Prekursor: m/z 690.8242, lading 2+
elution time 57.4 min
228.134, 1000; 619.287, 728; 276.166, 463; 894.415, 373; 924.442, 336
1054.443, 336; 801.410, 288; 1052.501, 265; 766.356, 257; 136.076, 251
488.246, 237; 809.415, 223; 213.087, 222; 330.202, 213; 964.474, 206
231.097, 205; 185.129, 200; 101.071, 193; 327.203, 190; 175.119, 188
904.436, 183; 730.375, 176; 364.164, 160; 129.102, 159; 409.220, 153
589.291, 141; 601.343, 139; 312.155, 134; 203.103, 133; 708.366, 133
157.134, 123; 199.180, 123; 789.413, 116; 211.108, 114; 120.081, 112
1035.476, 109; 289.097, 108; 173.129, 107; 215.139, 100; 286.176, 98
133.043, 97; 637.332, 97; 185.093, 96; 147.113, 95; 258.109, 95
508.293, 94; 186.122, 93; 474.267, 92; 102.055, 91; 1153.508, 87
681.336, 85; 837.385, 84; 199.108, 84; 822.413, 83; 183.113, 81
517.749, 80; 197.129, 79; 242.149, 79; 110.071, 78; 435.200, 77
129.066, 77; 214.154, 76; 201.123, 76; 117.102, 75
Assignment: LNVC[Carbamidomethyl]GAFPSAC[Carbamidomethyl]GK
Match confidence: 0.99
Could also be: none in contention
Modifications: carbamidomethylation on C4 and carbamidomethylation on C11
Theoretical neutral mass: 1379.6326 Da
Bond coverage: 9 of 12
Protein: phosphoenolpyruvate carboxykinase (GTP) (GL50803_0010623, A8B1Z3)
Taxon: Giardia intestinalis
Residues whose order the peaks leave open: L1-N2, P8-S9, C11-G12
Peaks accounted for: imm F (120.081), y1-H2O (129.102), imm C(cam) (133.043), y1 (147.113), y2-H2O (186.122), b2-NH3 (211.108), b2 (228.134), int(C[Carbamidomethyl]GA) (289.097), b3 (327.203), y3 (364.164), y4 (435.200), y6 (619.287), y7 (766.356), y8 (837.385), y9 (894.415), y10 (1054.443), y11 (1153.508)
Probable second peptide in the scan: LATEYAELPDTR (2+, m/z 689.85): y1 (175.119), b2 (185.129), y2 (276.166), b3 (286.176), y4 (488.246), y6 (730.375), y7 (801.410), y8 (964.474)

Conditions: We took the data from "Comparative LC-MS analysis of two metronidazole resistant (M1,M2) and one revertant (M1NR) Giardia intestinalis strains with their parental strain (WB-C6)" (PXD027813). Organism: Giardia lamblia ATCC 50803. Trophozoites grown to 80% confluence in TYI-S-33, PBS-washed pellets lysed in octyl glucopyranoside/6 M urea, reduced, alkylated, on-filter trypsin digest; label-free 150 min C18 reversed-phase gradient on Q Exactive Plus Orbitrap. Conditions of this sample: material: trophozoite cells; medium: TYI-S-33; strain: WB-C6; genotype: parental, metronidazole sensitive. The enzyme used for digestion was trypsin. MS instrument: Q Exactive Plus | fragmentation: HCD.